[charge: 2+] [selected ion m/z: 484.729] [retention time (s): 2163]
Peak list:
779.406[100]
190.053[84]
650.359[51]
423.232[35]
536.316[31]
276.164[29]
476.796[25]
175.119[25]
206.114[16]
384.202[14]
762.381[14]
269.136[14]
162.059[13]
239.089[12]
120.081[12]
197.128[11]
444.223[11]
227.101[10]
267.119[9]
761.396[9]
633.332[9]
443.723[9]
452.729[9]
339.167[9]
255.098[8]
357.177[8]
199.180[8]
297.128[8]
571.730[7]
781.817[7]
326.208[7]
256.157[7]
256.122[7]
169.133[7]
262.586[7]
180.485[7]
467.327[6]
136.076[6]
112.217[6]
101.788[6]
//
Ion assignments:
y1 +R 175.119
y2 +T 276.164
y3 +F 423.232
y4 +L 536.316
y5 +N 650.359
y6 +E 779.406
b1 +[Acetyl]-M[Oxidation] 190.053
y5-NH3 633.332
y6-H2O 761.396
y6-NH3 762.381
b2-CH4SO 255.098
a1 162.059
p-CH4SO++ 452.729
int ENL-H2O 339.167
int ENL 357.177
Imm-F 120.081
Best hit: [Acetyl]-M[Oxidation]ENLFTR (0.99)
Mods: acetylation on the N-terminus and oxidation on M1
Elemental formula: C41H65N11O14S
Intensity explained: 66%
Bond coverage: 6 of 6
Protein match: Multidrug export protein MepA (CD630_15060, Q18C26)
Protein positions: 1-7
Species: Clostridioides difficile
Order not fixed by the main ion series: none

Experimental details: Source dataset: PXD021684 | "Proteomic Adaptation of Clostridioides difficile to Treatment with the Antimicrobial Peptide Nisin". Source species: Clostridioides difficile 630. Sample conditions: strain: 630Δerm; genotype: wild type; material: cells; medium: brain heart infusion; treatment: none (control, before nisin); time: 0 min; extract: membrane fraction; method: Q Exactive, top10 DDA. Protease used: trypsin. Spectra were acquired by HCD fragmentation.